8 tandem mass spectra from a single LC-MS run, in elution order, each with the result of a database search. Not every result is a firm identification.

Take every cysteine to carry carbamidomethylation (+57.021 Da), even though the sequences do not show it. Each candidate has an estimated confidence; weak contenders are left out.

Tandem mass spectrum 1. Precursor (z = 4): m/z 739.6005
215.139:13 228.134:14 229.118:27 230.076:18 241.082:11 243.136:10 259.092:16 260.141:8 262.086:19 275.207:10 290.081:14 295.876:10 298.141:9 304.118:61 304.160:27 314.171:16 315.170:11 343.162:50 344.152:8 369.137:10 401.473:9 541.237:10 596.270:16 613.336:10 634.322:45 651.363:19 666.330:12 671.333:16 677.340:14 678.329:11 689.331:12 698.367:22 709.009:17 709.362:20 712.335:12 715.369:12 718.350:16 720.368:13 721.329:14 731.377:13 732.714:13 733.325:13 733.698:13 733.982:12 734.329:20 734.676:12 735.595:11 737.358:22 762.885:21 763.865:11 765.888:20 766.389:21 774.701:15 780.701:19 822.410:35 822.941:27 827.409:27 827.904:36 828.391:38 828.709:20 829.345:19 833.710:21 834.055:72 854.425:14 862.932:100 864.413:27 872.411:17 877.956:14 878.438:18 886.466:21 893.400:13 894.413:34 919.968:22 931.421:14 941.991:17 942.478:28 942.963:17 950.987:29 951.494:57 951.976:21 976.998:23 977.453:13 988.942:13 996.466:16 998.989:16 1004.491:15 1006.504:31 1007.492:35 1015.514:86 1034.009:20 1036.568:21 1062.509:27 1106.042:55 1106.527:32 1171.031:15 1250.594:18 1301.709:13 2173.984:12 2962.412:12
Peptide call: LDNICESGNN(deam)IAEEKPQNRPEIEER
Conf.: 65%
Competing matches: LDNICESGN(deam)NIAEEKPQNRPEIEER (prob. 15%)
Same sequence; the site is what is uncertain.
Fragment matches under the best match: 304.160 (y2) | 634.322 (y10++) | 698.367 (y11++) | 762.885 (y12++) | 827.409 (y13++) | 862.932 (y14++) | 976.998 (y16++) | 1034.009 (y17++) | 1062.509 (y18++) | 1106.042 (y19++) | 780.701 (y20+++) | 1250.594 (y21++) | 834.055 (y21+++) | 229.118 (b2) | 343.162 (b3) | 893.400 (b16++) | 854.425 (y14-NH3++) | 315.170 (a3) | 314.171 (internal IAE) | 827.904 (y13++ isotope)

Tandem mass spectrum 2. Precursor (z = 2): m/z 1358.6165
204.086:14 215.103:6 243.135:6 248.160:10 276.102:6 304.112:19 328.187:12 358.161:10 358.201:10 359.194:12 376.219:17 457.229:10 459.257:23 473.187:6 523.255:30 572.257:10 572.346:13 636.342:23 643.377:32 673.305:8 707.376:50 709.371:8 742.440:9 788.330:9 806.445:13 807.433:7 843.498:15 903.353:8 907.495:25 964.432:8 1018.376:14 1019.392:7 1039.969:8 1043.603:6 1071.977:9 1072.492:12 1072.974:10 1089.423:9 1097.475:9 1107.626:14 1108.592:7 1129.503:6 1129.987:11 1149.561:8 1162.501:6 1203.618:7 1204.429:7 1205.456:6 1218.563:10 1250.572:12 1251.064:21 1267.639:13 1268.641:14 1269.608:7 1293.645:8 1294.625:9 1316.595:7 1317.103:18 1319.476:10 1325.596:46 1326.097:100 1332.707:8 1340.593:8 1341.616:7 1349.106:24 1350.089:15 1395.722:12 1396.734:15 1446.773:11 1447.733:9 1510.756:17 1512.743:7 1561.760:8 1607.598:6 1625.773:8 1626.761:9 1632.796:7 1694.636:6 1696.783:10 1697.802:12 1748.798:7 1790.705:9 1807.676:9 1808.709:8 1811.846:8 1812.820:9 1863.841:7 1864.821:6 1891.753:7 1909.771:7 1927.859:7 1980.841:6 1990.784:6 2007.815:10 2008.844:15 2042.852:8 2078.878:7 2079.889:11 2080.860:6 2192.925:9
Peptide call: VDLEDTDDDADDKCSLTVALM(ox)QTK as its M+2 isotope
Conf.: 99%
Competing matches: n/a
Fragment matches: 248.160 (y2) | 376.219 (y3) | 523.255 (y4) | 636.342 (y5) | 707.376 (y6) | 806.445 (y7) | 907.495 (y8) | 1107.626 (y10) | 1267.639 (y11) | 1395.722 (y12) | 1510.756 (y13) | 1625.773 (y14) | 1811.846 (y16) | 1071.977 (y19++) | 1129.503 (y20++) | 1250.572 (y22++) | 215.103 (b2) | 328.187 (b3) | 457.229 (b4) | 572.257 (b5) | 673.305 (b6) | 788.330 (b7) | 903.353 (b8) | 1018.376 (b9) | 1089.423 (b10) | 1319.476 (b12) | 1607.598 (b14) | 1694.636 (b15) | 2007.815 (b18) | 2078.878 (b19) | 359.194 (y3-NH3) | 459.257 (y4-CH4SO) | 643.377 (y6-CH4SO) | 843.498 (y8-CH4SO) | 1043.603 (y10-CH4SO) | 1218.563 (y22-CH4SO++) | 1790.705 (b16-NH3) | 1891.753 (b17-NH3) | 1990.784 (b18-NH3) | 1349.106 (parent-NH3++) | 358.161 (internal DLE) | 473.187 (internal DLED) | 1251.064 (y22++ isotope) | 1268.641 (y11 isotope) | 1396.734 (y12 isotope) | 2079.889 (b19 isotope)

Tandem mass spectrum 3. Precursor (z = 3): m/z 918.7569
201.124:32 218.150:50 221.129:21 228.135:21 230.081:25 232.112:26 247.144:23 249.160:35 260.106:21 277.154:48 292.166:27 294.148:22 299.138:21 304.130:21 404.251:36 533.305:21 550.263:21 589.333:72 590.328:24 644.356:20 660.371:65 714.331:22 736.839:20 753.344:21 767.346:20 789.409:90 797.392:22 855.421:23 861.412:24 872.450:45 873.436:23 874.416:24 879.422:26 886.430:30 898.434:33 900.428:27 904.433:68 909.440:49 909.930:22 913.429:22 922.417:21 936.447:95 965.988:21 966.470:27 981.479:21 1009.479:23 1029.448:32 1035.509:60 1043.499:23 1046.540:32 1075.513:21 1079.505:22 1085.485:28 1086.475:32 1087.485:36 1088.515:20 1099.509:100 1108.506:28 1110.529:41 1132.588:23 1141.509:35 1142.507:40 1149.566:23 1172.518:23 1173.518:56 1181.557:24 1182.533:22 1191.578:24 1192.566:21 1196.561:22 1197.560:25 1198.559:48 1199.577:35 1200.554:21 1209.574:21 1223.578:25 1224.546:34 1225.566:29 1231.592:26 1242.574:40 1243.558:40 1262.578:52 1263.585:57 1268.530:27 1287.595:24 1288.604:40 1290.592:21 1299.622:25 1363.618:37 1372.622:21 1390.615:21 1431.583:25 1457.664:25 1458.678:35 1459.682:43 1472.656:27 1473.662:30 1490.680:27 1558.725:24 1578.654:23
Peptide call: YKLQYSDDGATFTYYM(ox)EAGQSVAK as its M+2 isotope
Conf.: 99%
Competing matches: n/a
Fragment matches: 218.150 (y2) | 404.251 (y4) | 589.333 (y6) | 660.371 (y7) | 789.409 (y8) | 936.447 (y9) | 1099.509 (y10) | 550.263 (y10++) | 1262.578 (y11) | 1363.618 (y12) | 292.166 (b2) | 533.305 (b4) | 898.434 (b7) | 1141.509 (b10) | 1242.574 (b11) | 1490.680 (b13) | 201.124 (y2-NH3) | 872.450 (y9-CH4SO) | 1035.509 (y10-CH4SO) | 1299.622 (y12-CH4SO) | 861.412 (y16-H2O++) | 1224.546 (b11-H2O) | 1372.622 (b12-NH3) | 1472.656 (b13-H2O) | 1473.662 (b13-NH3) | 736.839 (b13-H2O++) | 1142.507 (b10 isotope) | 1263.585 (y11 isotope)

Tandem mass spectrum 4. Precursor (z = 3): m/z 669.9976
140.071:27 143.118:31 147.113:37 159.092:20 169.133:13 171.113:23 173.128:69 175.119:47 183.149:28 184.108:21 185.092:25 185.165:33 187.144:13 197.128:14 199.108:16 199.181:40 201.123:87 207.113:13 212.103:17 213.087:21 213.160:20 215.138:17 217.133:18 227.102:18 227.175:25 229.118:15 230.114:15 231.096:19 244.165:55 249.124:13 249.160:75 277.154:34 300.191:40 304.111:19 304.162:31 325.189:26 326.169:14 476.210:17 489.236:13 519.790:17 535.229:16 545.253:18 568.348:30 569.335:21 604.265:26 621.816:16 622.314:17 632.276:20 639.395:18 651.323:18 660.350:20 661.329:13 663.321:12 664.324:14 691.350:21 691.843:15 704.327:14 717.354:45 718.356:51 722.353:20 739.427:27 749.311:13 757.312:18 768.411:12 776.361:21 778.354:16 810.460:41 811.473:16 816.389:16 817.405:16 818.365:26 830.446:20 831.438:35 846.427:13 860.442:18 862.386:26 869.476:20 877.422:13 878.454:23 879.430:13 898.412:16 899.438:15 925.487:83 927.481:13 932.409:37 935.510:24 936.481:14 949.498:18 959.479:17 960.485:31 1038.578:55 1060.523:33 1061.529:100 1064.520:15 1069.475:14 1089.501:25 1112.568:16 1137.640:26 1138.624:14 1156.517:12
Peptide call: GFGHIGFTVPDVDKACER as its M+3 isotope
Conf.: 90%
Competing matches: n/a
Fragment matches: 175.119 (y1) | 304.162 (y2) | 535.229 (y4) | 663.321 (y5) | 778.354 (y6) | 877.422 (y7) | 1089.501 (y9) | 545.253 (y9++) | 817.405 (b8) | 664.324 (y5 isotope)

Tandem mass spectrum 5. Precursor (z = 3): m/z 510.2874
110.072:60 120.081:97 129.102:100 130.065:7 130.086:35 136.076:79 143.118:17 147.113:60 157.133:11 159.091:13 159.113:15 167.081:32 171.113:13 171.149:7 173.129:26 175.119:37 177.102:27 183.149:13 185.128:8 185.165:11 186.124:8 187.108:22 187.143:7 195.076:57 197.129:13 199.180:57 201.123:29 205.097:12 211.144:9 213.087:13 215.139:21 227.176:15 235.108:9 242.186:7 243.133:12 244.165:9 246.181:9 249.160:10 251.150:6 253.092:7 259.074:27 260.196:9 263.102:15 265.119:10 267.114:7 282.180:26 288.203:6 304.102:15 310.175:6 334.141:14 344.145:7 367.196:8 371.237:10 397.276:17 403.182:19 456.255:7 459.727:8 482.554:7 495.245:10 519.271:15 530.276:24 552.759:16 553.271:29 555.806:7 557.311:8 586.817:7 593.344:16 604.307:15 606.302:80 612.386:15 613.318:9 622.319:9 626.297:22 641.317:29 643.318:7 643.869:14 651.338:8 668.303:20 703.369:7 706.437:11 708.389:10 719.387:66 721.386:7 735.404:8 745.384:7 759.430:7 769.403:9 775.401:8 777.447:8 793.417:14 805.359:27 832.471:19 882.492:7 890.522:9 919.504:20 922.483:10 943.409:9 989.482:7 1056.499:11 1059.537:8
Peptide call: IIEIHEEYAALVK as its M+1 isotope
Conf.: 85%
Competing matches: n/a
Fragment matches: 147.113 (y1) | 246.181 (y2) | 922.483 (y8) | 1059.537 (y9) | 530.276 (y9++) | 586.817 (y10++) | 651.338 (y11++) | 227.176 (b2) | 735.404 (b6) | 129.102 (y1-H2O) | 130.086 (y1-NH3) | 199.180 (a2) | 110.072 (imm(H)) | 136.076 (imm(Y))

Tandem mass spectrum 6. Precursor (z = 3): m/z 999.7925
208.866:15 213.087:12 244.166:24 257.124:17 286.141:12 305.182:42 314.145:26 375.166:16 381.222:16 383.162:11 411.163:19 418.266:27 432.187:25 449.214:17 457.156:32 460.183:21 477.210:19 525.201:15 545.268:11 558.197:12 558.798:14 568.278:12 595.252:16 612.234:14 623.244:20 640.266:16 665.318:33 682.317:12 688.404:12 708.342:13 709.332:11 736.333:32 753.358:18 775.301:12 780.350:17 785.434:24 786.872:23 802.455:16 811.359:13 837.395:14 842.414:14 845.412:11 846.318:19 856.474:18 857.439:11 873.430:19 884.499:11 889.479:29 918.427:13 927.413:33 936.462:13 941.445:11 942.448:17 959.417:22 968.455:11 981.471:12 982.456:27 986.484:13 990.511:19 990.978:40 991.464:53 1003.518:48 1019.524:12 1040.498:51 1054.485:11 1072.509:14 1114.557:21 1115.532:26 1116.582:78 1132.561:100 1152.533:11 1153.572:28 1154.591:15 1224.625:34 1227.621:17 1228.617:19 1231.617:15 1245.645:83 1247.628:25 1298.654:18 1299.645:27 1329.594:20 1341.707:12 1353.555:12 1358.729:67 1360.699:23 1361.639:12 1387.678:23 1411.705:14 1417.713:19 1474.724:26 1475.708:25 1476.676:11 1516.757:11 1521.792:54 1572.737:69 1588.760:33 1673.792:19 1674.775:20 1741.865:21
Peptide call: TTTSGYAQTTFYTPDEDPYAYQIHPK as its M+2 isotope
Conf.: 80%
Competing matches: TTTSGYAQ(deam)TTFYTPDEDPYAYQIHPK as its M+1 isotope (prob. 10%)
The extra dalton could be deamidation or an isotope peak.
Fragment matches under the best match: 244.166 (y2) | 381.222 (y3) | 785.434 (y6) | 856.474 (y7) | 1019.524 (y8) | 1116.582 (y9) | 558.798 (y9++) | 1231.617 (y10) | 1475.708 (y12) | 1572.737 (y13) | 786.872 (y13++) | 1673.792 (y14) | 837.395 (y14++) | 682.317 (b7) | 286.141 (b3-H2O)

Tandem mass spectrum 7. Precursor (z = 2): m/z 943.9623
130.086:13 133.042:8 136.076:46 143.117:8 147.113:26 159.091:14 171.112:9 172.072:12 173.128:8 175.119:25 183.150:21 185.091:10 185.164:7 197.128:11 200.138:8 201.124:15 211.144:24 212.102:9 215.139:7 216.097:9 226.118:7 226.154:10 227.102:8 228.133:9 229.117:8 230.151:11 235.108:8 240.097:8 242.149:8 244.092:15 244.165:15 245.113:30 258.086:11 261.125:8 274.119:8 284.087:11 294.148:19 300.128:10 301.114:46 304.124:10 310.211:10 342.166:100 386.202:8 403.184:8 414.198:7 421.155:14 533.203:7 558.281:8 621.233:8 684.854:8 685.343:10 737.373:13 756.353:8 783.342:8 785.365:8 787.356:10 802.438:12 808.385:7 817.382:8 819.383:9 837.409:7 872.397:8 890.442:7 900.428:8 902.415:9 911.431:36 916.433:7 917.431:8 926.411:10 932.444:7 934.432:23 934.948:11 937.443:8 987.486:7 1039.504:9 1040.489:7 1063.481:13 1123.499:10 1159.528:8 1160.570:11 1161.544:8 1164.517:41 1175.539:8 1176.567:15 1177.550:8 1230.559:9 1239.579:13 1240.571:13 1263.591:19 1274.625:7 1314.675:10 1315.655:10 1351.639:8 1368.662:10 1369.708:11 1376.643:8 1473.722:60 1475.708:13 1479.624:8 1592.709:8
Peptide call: GNQ(deam)LPLVTEFNDENAPK
Conf.: 95%
Competing matches: GN(deam)QLPLVTEFNDENAPK (prob. 5%)
Same sequence; the site is what is uncertain.
Error: +2.3 ppm
Fragment matches under the best match: 147.113 (y1) | 244.165 (y2) | 558.281 (y5) | 787.356 (y7) | 934.432 (y8) | 1063.481 (y9) | 1164.517 (y10) | 1263.591 (y11) | 1473.722 (y13) | 737.373 (y13++) | 172.072 (b2) | 301.114 (b3) | 414.198 (b4) | 130.086 (y1-NH3) | 226.154 (y2-H2O) | 284.087 (b3-NH3) | 386.202 (a4) | 934.948 (parent-H2O++) | 310.211 (internal PLV)

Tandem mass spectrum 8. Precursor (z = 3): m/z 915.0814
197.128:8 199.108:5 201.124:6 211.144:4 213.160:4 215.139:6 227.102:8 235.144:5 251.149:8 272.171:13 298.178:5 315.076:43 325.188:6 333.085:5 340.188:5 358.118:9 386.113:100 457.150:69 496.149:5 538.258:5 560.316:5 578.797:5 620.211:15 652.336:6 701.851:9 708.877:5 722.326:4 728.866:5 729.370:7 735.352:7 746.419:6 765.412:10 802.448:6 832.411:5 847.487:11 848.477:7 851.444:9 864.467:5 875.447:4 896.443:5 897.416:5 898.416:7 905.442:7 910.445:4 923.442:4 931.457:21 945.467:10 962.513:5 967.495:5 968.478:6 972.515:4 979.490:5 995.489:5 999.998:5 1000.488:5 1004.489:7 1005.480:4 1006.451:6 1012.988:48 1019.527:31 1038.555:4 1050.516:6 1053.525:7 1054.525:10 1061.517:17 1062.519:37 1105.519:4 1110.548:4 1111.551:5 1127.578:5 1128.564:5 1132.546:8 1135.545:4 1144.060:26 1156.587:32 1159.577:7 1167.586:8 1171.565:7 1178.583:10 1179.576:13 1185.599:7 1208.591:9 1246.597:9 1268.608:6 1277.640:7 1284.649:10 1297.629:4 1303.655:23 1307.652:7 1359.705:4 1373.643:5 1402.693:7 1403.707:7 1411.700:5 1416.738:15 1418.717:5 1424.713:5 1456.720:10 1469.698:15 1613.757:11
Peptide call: CGN(-nh3)AAYVYCGDILFHGDTFQAKPR
Conf.: 75%
Competing matches: n/a
Fragment matches: 272.171 (y2) | 847.487 (y7) | 962.513 (y8) | 1019.527 (y9) | 1156.587 (y10) | 578.797 (y10++) | 1303.655 (y11) | 652.336 (y11++) | 1416.738 (y12) | 708.877 (y12++) | 765.412 (y13++) | 851.444 (y15++) | 931.457 (y16++) | 1012.988 (y17++) | 1062.519 (y18++) | 1144.060 (y19++) | 1179.576 (y20++) | 315.076 (b3) | 386.113 (b4) | 457.150 (b5) | 620.211 (b6) | 945.467 (y8-NH3) | 1053.525 (y18-H2O++) | 1135.545 (y19-NH3++) | 358.118 (a4) | 333.085 (internal CGD) | 496.149 (internal YCGD)

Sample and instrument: In terms of species, the sample is from Pocillopora acuta. Experimental condition: material: whole larvae (pool of 10); time: stage 4 settler. Digestion protease: trypsin. MS/MS on Q Exactive HF, fragmentation by HCD.